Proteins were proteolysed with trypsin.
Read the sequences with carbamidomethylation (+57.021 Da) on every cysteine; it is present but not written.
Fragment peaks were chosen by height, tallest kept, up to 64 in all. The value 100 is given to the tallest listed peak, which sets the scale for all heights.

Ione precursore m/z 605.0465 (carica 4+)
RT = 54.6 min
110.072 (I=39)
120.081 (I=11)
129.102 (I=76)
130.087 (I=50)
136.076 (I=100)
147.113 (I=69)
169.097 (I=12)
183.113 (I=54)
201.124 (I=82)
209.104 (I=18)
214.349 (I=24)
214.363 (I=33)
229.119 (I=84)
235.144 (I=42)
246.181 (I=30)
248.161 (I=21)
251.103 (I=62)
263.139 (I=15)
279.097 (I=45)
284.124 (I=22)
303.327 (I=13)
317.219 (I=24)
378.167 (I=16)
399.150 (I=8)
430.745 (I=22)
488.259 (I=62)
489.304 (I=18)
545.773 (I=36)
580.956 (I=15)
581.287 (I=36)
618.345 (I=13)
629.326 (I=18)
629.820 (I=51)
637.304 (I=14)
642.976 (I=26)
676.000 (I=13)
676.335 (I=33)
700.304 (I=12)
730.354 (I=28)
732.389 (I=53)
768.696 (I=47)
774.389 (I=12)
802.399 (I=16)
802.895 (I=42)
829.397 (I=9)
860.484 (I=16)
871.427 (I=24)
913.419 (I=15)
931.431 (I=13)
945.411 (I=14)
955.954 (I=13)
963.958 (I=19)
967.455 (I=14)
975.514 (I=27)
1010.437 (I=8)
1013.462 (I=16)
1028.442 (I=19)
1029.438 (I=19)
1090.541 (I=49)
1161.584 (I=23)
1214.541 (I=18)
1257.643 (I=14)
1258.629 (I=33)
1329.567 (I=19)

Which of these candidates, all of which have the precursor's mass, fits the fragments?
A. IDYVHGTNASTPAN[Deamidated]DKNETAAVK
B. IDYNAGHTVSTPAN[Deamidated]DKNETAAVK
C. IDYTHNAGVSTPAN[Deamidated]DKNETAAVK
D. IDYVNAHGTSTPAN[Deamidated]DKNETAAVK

Option D, IDYVNAHGTSTPAN[Deamidated]DKNETAAVK.

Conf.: 99%
Interpreted peaks: immonium H = 110.072, y1-18 = 129.102, y1-17 = 130.087, immonium Y = 136.076, y1 = 147.113, PA internal = 169.097, a2 = 201.124, AH internal = 209.104, b2 = 229.119, YV-28 internal = 235.144, y2 = 246.181, DY-28 internal = 251.103, YV internal = 263.139, DY internal = 279.097, PAN[Deamidated] internal = 284.124, y3 = 317.219, DYV internal = 378.167, PAN[Deamidated]D internal = 399.150, y8^2+ = 430.745, y9^2+ = 488.259, y5 = 489.304, y10^2+ = 545.773, y11^2+ = 581.287, y6 = 618.345, y12^2+ = 629.820, y19^3+ = 642.976, y20^3+ = 676.000, b6 = 676.335, y21^3+ = 730.354, y7 = 732.389, y22^3+ = 768.696, y15^2+ = 774.389, y16^2+ = 802.895, y8 = 860.484, y17^2+ = 871.427, y19^2+ = 963.958, y9 = 975.514, y10 = 1090.541, y11 = 1161.584, y12 = 1258.629